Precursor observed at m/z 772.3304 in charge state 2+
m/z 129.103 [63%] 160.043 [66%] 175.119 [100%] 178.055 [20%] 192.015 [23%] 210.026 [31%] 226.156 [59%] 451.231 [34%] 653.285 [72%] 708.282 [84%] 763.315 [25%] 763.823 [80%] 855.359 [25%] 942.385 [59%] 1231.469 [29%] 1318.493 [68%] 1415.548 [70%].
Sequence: KPSSSDSSDSDFER
Estimated confidence: 99%
Next best: none close
Mods: none
Chemical formula: C61H94N18O29
Calculated mass: 1542.6434 Da
Explained intensity: 78%
Bonds covered: 8 of 13
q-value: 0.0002
From protein: DNA topoisomerase 2-alpha (Top2a, Q01320)
Location: 1463-1476
Protein's organism: Mus musculus
Fragment annotation: {"175.119": "y_1", "226.156": "b_2", "451.231": "y_3", "653.285": "y_5", "708.282": "y_13^2+", "763.315": "precursor-18^2+", "763.823": "precursor-17^2+", "855.359": "y_7", "942.385": "y_8", "1231.469": "y_11", "1318.493": "y_12", "1415.548": "y_13"}

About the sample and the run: The origin of the sample is Mus musculus. Recorded for this sample: material: embryonic stem cells; silac mix: Tet1 FLAG IP (light) vs empty vector IP (heavy). Enzymatic digestion was performed using trypsin. Spectra were recorded on LTQ Orbitrap Velos using HCD fragmentation.